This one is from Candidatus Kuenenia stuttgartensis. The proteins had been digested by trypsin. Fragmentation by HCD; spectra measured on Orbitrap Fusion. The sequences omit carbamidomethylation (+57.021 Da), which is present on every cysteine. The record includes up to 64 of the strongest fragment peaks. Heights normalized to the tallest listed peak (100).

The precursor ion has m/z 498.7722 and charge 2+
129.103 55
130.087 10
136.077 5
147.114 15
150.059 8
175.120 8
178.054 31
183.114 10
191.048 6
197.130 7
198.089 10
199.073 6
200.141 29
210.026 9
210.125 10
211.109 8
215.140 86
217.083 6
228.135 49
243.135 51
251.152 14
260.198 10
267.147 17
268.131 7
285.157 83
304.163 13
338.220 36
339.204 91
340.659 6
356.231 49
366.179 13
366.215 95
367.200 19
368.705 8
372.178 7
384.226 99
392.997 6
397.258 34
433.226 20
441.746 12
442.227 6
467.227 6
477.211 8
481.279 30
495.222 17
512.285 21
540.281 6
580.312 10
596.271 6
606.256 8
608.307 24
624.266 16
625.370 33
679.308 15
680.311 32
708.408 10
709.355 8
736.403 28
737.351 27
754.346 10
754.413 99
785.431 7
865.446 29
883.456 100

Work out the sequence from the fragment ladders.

Charge 2+ and m/z 498.7722 put the neutral mass of the precursor at 995.530 Da.

y series, C-terminal residue first, counted from water plus a proton (19.018):
y1 147.114: +128.096 = K
y2 260.198: +113.084 = L/I
y3 397.258: +137.060 = H
y4 512.285: +115.027 = D
y5 625.370: +113.085 = L/I
y6 754.413: +129.043 = E
y7 883.456: +129.043 = E
Subtracting the last y ion from MH+: 113.08 = L/I

b ladder from the N-terminus, baseline proton = 1.007:
b2 243.135: +242.128 = a gap that may be E + L/I, or K + N (this step gives no order)
b3 372.178: +129.043 = E
b ion 737.351: +365.173 = a gap, left open
Step from the last b ion to MH+ less water: 241.18 = a gap that may be K + L/I (this step gives no order)

IEELDHLK is the matched peptide, and its calculated mass is 995.529 Da. Note that the steps do not separate L from I.

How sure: very strong
Annotated peaks: y1-H2O+ at 129.103; y1-NH3+ at 130.087; y1+ at 147.114; a2+ at 215.140; b2+ at 243.135; y2+ at 260.198; int(LDH) at 366.179; y6-H2O++ at 368.705; b3+ at 372.178; y3+ at 397.258; y7-H2O++ at 433.226; y7++ at 442.227; int(ELDH) at 495.222; y4+ at 512.285; y5+ at 625.370; a6+ at 709.355; y6-H2O+ at 736.403; b6+ at 737.351; y6+ at 754.413; y7-H2O+ at 865.446; y7+ at 883.456